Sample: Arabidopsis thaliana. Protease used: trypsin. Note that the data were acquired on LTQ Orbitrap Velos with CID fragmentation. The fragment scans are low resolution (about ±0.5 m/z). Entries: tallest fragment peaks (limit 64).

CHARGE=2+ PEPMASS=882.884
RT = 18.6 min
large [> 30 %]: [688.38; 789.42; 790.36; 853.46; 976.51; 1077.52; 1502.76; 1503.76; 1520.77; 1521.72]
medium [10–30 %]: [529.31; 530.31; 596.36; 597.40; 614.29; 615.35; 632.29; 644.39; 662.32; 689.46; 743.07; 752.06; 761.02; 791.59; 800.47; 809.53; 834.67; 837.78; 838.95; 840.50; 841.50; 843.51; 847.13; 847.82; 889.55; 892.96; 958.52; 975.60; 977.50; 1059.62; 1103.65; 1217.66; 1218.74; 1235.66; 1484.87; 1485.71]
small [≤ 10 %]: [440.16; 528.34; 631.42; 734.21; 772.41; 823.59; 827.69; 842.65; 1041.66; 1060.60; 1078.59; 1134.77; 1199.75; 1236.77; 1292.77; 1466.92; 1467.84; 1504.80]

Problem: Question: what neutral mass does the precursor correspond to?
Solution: Subtract 1.00728 from the m/z and multiply the result by 2: 1763.753 Da.

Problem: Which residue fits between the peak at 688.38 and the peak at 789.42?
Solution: The gap comes to 101.04. The residue that fits is threonine (T), residue mass 101.05.

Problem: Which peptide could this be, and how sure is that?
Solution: EGSDSADKVSTGTGGGNPE
Confidence: 99%

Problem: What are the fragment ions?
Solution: [(530.31, "y6"), (631.42, "y7"), (688.38, "y8"), (789.42, "y9"), (975.60, "y11"), (1103.65, "y12"), (1218.74, "y13"), (662.32, "b7"), (889.55, "b9"), (976.51, "b10"), (1077.52, "b11"), (1235.66, "b13"), (1292.77, "b14"), (1520.77, "b17"), (761.02, "b17++"), (614.29, "y7-NH3"), (529.31, "b6-H2O"), (644.39, "b7-H2O"), (1059.62, "b11-H2O"), (1217.66, "b13-H2O"), (1502.76, "b17-H2O"), (772.41, "b8-H2O or y9-NH3"), (809.53, "b18++ or y18-H2O++"), (958.52, "b10-H2O or y11-NH3"), (615.35, "y7-NH3 M+1"), (689.46, "y8 M+1"), (977.50, "b10 M+1"), (1078.59, "b11 M+1"), (1236.77, "b13 M+1"), (1503.76, "b17-H2O M+1"), (1521.72, "b17 M+1")]

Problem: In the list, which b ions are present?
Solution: b7, b9, b10, b11, b13, b14 and b17.

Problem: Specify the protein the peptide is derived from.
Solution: Probable glutamyl endopeptidase, chloroplastic (GEP, Q8VZF3), residues 927 to 945 (not unique: other genes encoding it, 3).

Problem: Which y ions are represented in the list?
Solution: y6, y7, y8, y9, y11, y12 and y13.

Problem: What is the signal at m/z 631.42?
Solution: m/z 631.42 is labelled y7, which refers to the last 7 residues (TGGGNPE), charge 1+.